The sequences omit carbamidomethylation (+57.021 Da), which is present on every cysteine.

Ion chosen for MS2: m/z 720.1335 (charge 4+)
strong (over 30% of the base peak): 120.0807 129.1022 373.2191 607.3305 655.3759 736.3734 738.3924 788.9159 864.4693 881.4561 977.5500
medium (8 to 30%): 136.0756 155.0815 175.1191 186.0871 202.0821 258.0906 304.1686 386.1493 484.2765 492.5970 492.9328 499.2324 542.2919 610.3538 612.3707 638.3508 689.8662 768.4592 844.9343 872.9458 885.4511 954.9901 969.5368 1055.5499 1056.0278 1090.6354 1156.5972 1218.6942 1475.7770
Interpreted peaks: 175.12 y1+, 373.22 y3+, 607.33 y5+, 304.17 y5++, 736.37 y6+, 864.47 y7+, 977.55 y8+, 1090.64 y9+, 1218.69 y10+, 689.87 y11++, 1475.78 y12+, 738.39 y12++, 492.60 y12+++, 788.92 y13++, 881.46 y15++, 954.99 y16++, 542.29 b5+, 655.38 b6+, 768.46 b7+, 969.54 b9+, 872.95 y15-NH3++, 638.35 b6-NH3+, 1156.60 b11-NH3+, 186.09 internal GQ, 202.08 internal SN, 258.09 internal PC, 386.15 internal PCQ, 499.23 internal PCQL, 120.08 immonium F, 492.93 y12+++ M+1
Candidate peptides:
1) [+43.0058]-KALEGIISNFGQTPCQLLKEPHPTR (confidence 0.99)
Modifications: carbamylation on the N-terminus
Chemical formula: C126H205N37O38S
Matched intensity: 83%
Bonds covered: 16 of 24
Species: Homo sapiens
Neutral mass: 2876.505 Da

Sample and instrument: Organism of origin: Homo sapiens. Digestion: trypsin. Fragmentation mode: HCD.